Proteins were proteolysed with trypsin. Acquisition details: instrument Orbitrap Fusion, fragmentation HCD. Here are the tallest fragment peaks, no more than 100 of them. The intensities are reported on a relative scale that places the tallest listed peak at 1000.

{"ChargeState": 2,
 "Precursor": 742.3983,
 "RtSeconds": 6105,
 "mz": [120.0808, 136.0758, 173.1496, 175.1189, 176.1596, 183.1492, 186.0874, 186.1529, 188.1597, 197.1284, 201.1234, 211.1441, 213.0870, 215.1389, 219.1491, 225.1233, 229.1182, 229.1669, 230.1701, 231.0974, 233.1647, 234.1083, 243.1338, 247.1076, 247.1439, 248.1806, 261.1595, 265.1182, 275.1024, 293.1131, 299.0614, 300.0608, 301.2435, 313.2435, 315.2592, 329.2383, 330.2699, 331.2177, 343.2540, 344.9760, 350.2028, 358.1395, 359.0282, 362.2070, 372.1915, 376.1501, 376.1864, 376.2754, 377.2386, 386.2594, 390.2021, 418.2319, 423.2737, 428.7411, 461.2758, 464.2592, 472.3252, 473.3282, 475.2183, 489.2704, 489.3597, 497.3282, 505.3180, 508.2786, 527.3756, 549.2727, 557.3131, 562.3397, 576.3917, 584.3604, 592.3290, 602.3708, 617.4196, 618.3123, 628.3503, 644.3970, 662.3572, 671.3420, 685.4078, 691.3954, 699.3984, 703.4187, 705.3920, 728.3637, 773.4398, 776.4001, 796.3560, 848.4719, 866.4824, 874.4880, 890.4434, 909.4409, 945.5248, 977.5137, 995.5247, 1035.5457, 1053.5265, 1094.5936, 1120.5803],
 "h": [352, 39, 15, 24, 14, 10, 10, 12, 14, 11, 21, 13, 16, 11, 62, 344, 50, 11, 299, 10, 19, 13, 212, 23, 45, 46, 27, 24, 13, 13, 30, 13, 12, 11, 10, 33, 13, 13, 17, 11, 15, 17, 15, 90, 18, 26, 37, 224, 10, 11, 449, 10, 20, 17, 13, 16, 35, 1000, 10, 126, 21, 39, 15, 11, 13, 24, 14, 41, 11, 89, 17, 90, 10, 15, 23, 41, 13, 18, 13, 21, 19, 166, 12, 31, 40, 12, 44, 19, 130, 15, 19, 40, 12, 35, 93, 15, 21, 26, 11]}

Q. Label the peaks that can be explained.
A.
- F immonium, 120.0808
- Y immonium, 136.0758
- int(VE-CO), 201.1234
- int(TE-H2O), 213.0870
- a2, 215.1389
- int(FV-CO), 219.1491
- b2-H2O, 225.1233
- int(VE), 229.1182
- cleaved tag, 230.1701
- int(TE), 231.0974
- int(LF-CO), 233.1647
- b2, 243.1338
- int(YT-H2O), 247.1076
- int(FV), 247.1439
- int(LF), 261.1595
- int(YT), 265.1182
- int(EY-H2O), 275.1024
- int(EY), 293.1131
- a3, 362.2070
- b3-H2O, 372.1915
- int(FVE), 376.1864
- y1, 376.2754
- b3, 390.2021
- a4, 461.2758
- y2, 473.3282
- b4, 489.2704
- y3-H2O, 584.3604
- y3, 602.3708
- b5, 618.3123
- y4-H2O, 685.4078
- y4, 703.4187
- y5-H2O, 848.4719
- y5, 866.4824
- y6-H2O, 977.5137
- y6, 995.5247
- y7, 1094.5936

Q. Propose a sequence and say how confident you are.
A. [Acetyl]-SLFVEYTEPK[TMT6plex]
Confidence: 99%

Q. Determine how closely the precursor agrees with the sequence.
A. The calculated m/z comes out at 742.3977, for an error of +0.8 ppm.

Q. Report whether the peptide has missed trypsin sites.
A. None were missed.

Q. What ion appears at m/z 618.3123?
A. Ion b5 is the peak at m/z 618.3123: the first 5 residues (SLFVE), charge 1+.

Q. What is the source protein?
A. Heparan-alpha-glucosaminide N-acetyltransferase, isoform A (Hgsnat, Q9W4F7), residues 2 to 11.